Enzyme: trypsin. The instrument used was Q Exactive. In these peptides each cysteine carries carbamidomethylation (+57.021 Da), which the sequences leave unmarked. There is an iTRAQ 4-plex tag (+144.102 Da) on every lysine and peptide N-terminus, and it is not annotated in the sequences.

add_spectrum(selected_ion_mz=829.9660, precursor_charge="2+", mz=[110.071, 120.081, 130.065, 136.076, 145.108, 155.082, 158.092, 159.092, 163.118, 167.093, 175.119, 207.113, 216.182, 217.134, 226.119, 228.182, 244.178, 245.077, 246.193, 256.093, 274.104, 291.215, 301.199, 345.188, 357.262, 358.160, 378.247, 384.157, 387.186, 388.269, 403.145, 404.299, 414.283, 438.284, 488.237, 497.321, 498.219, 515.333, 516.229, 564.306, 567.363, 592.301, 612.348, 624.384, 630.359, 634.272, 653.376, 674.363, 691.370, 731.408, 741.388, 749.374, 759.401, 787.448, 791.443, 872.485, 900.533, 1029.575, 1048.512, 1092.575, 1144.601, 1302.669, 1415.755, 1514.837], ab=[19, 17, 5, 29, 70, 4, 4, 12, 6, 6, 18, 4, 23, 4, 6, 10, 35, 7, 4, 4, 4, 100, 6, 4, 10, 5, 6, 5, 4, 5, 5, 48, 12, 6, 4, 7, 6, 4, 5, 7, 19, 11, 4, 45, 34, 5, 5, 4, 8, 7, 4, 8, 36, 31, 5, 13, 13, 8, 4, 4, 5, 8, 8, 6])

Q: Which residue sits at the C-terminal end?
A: Residue: lysine (K).

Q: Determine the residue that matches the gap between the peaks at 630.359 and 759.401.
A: That is a gap of 129.042, so it matches glutamate (E) (residue mass 129.043).

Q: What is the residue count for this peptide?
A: Number of residues: 12.

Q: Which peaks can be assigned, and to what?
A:
y1 +K: 291.215
y2 +L: 404.299
y3 +Y: 567.363
y4 +G: 624.384
y5 +Y: 787.448
y6 +L: 900.533
y7 +E: 1029.575
y8 +D: 1144.601
y10 +GT: 1302.669
y11 +L: 1415.755
b1 +V: 244.178
b2 +L: 357.262
b3 +G: 414.283
b4 +T: 515.333
b5 +D: 630.359
b6 +E: 759.401
b7 +L: 872.485
b9 +YG: 1092.575
b4-H2O: 497.321
b5-H2O: 612.348
b6-H2O: 741.388
a1: 216.182
a6: 731.408
internal DE: 245.077
internal GTD-H2O: 256.093
internal GTD: 274.104
internal DEL: 358.160
internal YGY: 384.157
internal LGTD: 387.186
internal GTDE: 403.145
Y immonium: 136.076
cleaved tag: 145.108

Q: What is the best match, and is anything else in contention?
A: VLGTDELYGYLK
Confidence: firm

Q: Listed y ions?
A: y1, y2, y3, y4, y5, y6, y7, y8, y10 and y11.

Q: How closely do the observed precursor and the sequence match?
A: Theory gives m/z 829.9658; the error is then +0.2 ppm.